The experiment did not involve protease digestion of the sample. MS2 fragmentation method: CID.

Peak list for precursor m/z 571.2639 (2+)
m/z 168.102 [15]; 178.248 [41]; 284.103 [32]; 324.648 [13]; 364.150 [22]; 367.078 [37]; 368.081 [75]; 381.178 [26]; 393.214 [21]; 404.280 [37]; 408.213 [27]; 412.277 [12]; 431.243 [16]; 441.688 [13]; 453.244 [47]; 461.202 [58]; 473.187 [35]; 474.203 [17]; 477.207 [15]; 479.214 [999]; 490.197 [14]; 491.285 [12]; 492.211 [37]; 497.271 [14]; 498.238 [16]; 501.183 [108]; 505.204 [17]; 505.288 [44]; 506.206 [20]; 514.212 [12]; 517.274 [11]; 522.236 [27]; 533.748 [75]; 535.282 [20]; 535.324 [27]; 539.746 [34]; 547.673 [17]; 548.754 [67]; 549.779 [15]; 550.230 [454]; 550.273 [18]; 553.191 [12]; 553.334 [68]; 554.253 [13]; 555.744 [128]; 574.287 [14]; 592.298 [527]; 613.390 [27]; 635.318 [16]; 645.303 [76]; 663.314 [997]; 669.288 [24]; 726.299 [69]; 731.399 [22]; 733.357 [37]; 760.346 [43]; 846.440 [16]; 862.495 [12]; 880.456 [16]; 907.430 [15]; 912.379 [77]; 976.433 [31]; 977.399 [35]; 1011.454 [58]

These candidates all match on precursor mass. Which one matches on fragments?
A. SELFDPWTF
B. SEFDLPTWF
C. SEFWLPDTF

SEFWLPDTF, listed as C.

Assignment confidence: 0.99
Peak identities: 479.21 = y4 | 592.30 = y5 | 364.15 = b3 | 550.23 = b4 | 663.31 = b5 | 976.43 = b8 | 461.20 = y4-H2O | 574.29 = y5-H2O | 907.43 = y7-H2O | 645.30 = b5-H2O | 522.24 = a4 | 635.32 = a5